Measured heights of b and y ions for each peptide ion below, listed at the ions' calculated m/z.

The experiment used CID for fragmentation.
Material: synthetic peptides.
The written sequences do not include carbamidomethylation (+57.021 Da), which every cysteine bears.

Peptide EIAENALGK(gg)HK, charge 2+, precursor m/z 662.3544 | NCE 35
• 1177.596;11 = b10
• 1081.575;23 = y9
• 1040.537;8 = b9
• 1010.538;14 = y8
• 881.495;44 = y7
• 798.399;3 = b8
• 767.452;30 = y6
• 741.378;5 = b7
• 696.415;50 = y5
• 628.294;10 = b6
• 597.833;22 = y10 2+
• 589.302;8 = b10 2+
• 583.331;81 = y4
• 557.257;4 = b5
• 541.291;100 = y9 2+
• 526.310;14 = y3
• 520.772;1 = b9 2+
• 505.773;19 = y8 2+
• 443.214;4 = b4
• 441.251;13 = y7 2+
• 384.230;1 = y6 2+
• 314.171;4 = b3
• 284.172;11 = y2
• 243.134;4 = b2

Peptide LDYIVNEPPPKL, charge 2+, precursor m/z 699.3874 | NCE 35
• 1284.683;2 = y11
• 1169.656;9 = y10
• 1138.578;3 = b10
• 1041.525;9 = b9
• 1006.593;19 = y9
• 944.472;10 = b8
• 893.509;75 = y8
• 847.420;48 = b7
• 794.441;64 = y7
• 718.377;10 = b6
• 680.398;7 = y6
• 642.845;6 = y11 2+
• 633.840;4 = b11 2+
• 604.334;29 = b5
• 585.332;24 = y10 2+
• 551.355;100 = y5
• 505.266;21 = b4
• 503.800;2 = y9 2+
• 454.302;21 = y4
• 447.258;2 = y8 2+
• 392.182;28 = b3
• 357.250;6 = y3
• 340.703;2 = y6 2+
• 260.197;2 = y2
• 229.118;3 = b2

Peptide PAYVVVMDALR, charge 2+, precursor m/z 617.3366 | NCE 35
• 1136.613;5 = y10
• 1065.576;39 = y9
• 1059.554;6 = b10
• 946.470;5 = b9
• 902.513;37 = y8
• 875.433;7 = b8
• 803.444;100 = y7
• 760.406;11 = b7
• 704.376;88 = y6
• 629.366;16 = b6
• 605.308;32 = y5
• 533.292;2 = y9 2+
• 530.297;49 = b5
• 474.267;24 = y4
• 451.760;2 = y8 2+
• 431.229;45 = b4
• 359.240;10 = y3
• 332.160;34 = b3
• 288.203;5 = y2

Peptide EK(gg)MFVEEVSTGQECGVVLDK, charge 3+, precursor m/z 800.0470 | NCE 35
• 1608.721;1 = b13
• 1479.678;1 = b12
• 1351.620;4 = b11
• 1294.598;10 = b10
• 1292.615;13 = y12
• 1205.583;13 = y11
• 1193.551;12 = b9
• 1135.046;4 = y19 2+
• 1126.514;11 = b19 2+
• 1106.519;40 = b8
• 1104.535;42 = y10
• 1069.001;72 = b18 2+
• 1047.514;22 = y9
• 1013.977;57 = y18 2+
• 1012.459;82 = b17 2+
• 1007.450;19 = b7
• 962.924;40 = b16 2+
• 948.456;7 = y17 2+
• 919.455;41 = y8
• 913.390;12 = b15 2+
• 884.879;19 = b14 2+
• 878.408;14 = b6
• 874.922;5 = y16 2+
• 825.388;10 = y15 2+
• 804.864;2 = b13 2+
• 790.413;52 = y7
• 760.867;11 = y14 2+
• 749.365;20 = b5
• 740.343;30 = b12 2+
• 696.345;14 = y13 2+
• 676.314;13 = b11 2+
• 650.297;5 = b4
• 647.803;10 = b10 2+
• 646.811;33 = y12 2+
• 630.382;43 = y6
• 603.295;27 = y11 2+
• 597.279;11 = b9 2+
• 573.361;9 = y5
• 553.763;26 = b8 2+
• 552.771;10 = y10 2+
• 524.261;10 = y9 2+
• 504.229;10 = b7 2+
• 503.228;6 = b3
• 474.292;100 = y4
• 460.231;3 = y8 2+
• 439.707;2 = b6 2+
• 395.710;2 = y7 2+
• 375.224;65 = y3
• 372.188;4 = b2
• 287.184;1 = y5 2+
• 262.140;18 = y2

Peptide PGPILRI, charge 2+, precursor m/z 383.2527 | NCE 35
• 668.445;24 = y6
• 611.424;46 = y5
• 514.371;5 = y4
• 478.302;2 = b5
• 401.287;16 = y3
• 365.218;9 = b4
• 334.726;5 = y6 2+
• 317.705;13 = b6 2+
• 306.216;100 = y5 2+
• 288.203;4 = y2
• 252.134;2 = b3
• 155.081;15 = b2

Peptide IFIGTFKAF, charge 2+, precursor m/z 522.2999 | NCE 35
• 930.508;4 = y8
• 878.513;28 = b8
• 807.476;13 = b7
• 783.440;100 = y7
• 679.381;5 = b6
• 670.356;53 = y6
• 613.334;13 = y5
• 532.313;1 = b5
• 512.287;11 = y4
• 465.758;9 = y8 2+
• 439.760;15 = b8 2+
• 431.265;9 = b4
• 404.242;1 = b7 2+
• 392.224;5 = y7 2+
• 374.244;15 = b3
• 365.218;3 = y3
• 261.160;66 = b2
• 237.123;8 = y2
• 166.086;18 = y1

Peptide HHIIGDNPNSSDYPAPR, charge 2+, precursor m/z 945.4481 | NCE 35
• 1715.777;2 = b16
• 1618.724;7 = b15
• 1615.771;45 = y15
• 1502.687;50 = y14
• 1450.635;12 = b13
• 1389.603;36 = y13
• 1332.582;8 = y12
• 1287.571;65 = b12
• 1217.555;59 = y11
• 1103.512;32 = y10
• 1085.512;3 = b10
• 1006.459;4 = y9
• 998.480;3 = b9
• 892.416;9 = y8
• 884.437;3 = b8
• 876.919;47 = y16 2+
• 808.389;2 = y15 2+
• 805.384;3 = y7
• 787.385;20 = b7
• 774.347;2 = b14 2+
• 718.352;5 = y6
• 695.305;3 = y13 2+
• 673.342;34 = b6
• 603.325;100 = y5
• 558.315;2 = b5
• 501.293;11 = b4
• 440.262;9 = y4
• 388.209;8 = b3
• 275.125;9 = b2
• 272.172;1 = y2

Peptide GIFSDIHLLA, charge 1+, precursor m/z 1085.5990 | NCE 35
• 996.551;100 = b9
• 915.493;1 = y8
• 883.467;97 = b8
• 770.383;26 = b7
• 768.425;1 = y7
• 633.324;3 = b6
• 566.366;4 = y5
• 453.282;6 = y4

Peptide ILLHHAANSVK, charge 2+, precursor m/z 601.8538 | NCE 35
• 1056.595;43 = b10
• 976.532;14 = y9
• 863.448;43 = y8
• 726.389;100 = y7
• 589.330;43 = y6
• 545.312;29 = y10 2+
• 528.801;14 = b10 2+
• 518.293;14 = y5
• 488.770;71 = y9 2+
• 477.318;100 = b4
• 432.228;71 = y8 2+
• 227.175;29 = b2

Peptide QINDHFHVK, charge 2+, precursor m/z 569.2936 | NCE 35
• 1009.521;13 = y8
• 991.474;39 = b8
• 896.437;76 = y7
• 892.406;32 = b7
• 782.394;8 = y6
• 755.347;14 = b6
• 667.367;100 = y5
• 608.279;10 = b5
• 530.309;39 = y4
• 505.264;38 = y8 2+
• 496.241;54 = b8 2+
• 471.220;37 = b4
• 448.722;37 = y7 2+
• 446.707;7 = b7 2+
• 391.701;6 = y6 2+
• 383.240;24 = y3
• 378.177;1 = b6 2+
• 356.193;3 = b3
• 334.187;25 = y5 2+
• 265.658;4 = y4 2+
• 246.181;23 = y2
• 242.150;11 = b2

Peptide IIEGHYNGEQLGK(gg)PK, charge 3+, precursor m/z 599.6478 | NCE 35
• 1254.611;1 = b11
• 1141.527;8 = b10
• 1013.469;10 = b9
• 884.426;2 = b8
• 842.426;7 = y14 2+
• 827.405;3 = b7
• 825.915;1 = b14 2+
• 785.884;100 = y13 2+
• 784.468;12 = y6
• 777.389;56 = b13 2+
• 721.363;7 = y12 2+
• 713.362;3 = b6
• 692.852;2 = y11 2+
• 656.409;30 = y5
• 627.809;26 = b11 2+
• 624.323;1 = y10 2+
• 571.267;54 = b10 2+
• 550.298;2 = b5
• 543.325;79 = y4
• 542.791;2 = y9 2+
• 507.238;16 = b9 2+
• 486.303;10 = y3
• 485.769;2 = y8 2+
• 442.717;1 = b8 2+
• 413.239;2 = b4
• 392.737;5 = y6 2+
• 356.218;3 = b3
• 328.708;3 = y5 2+
• 244.166;9 = y2
• 243.655;1 = y3 2+
• 227.175;7 = b2

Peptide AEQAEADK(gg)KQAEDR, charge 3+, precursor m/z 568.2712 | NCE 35
• 957.427;3 = b8
• 816.385;2 = y13 2+
• 764.847;2 = b13 2+
• 751.863;66 = y12 2+
• 746.379;2 = y6
• 715.289;10 = b7
• 707.334;3 = b12 2+
• 687.834;100 = y11 2+
• 652.315;14 = y10 2+
• 642.813;5 = b11 2+
• 618.284;6 = y5
• 607.294;3 = b10 2+
• 600.262;9 = b6
• 587.794;28 = y9 2+
• 552.276;55 = y8 2+
• 543.265;8 = b9 2+
• 529.225;12 = b5
• 494.762;72 = y7 2+
• 490.226;65 = y4
• 419.188;1 = y3
• 400.183;11 = b4
• 373.693;4 = y6 2+
• 329.146;9 = b3
• 290.146;8 = y2
• 201.087;13 = b2
• 175.119;3 = y1

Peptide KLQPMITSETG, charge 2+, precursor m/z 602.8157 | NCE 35
• 1028.544;28 = b9
• 963.445;4 = y9
• 899.502;8 = b8
• 835.387;61 = y8
• 812.470;16 = b7
• 711.422;62 = b6
• 565.300;100 = b10 2+
• 514.776;6 = b9 2+
• 494.209;45 = y5
• 393.162;4 = y4
• 370.245;37 = b3
• 306.130;1 = y3
• 299.673;2 = b5 2+
• 242.186;3 = b2
• 177.087;3 = y2

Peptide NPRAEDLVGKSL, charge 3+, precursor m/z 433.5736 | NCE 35
• 796.395;30 = b7
• 731.430;3 = y7
• 683.311;18 = b6
• 616.403;4 = y6
• 592.835;7 = y11 2+
• 584.309;7 = b11 2+
• 568.284;7 = b5
• 544.309;4 = y10 2+
• 540.793;2 = b10 2+
• 503.319;63 = y5
• 448.235;53 = b8 2+
• 439.241;4 = b4
• 404.250;100 = y4
• 398.701;62 = b7 2+
• 368.204;5 = b3
• 366.219;2 = y7 2+
• 347.229;2 = y3
• 342.159;21 = b6 2+
• 308.705;8 = y6 2+
• 284.646;7 = b5 2+
• 252.163;22 = y5 2+
• 219.134;1 = y2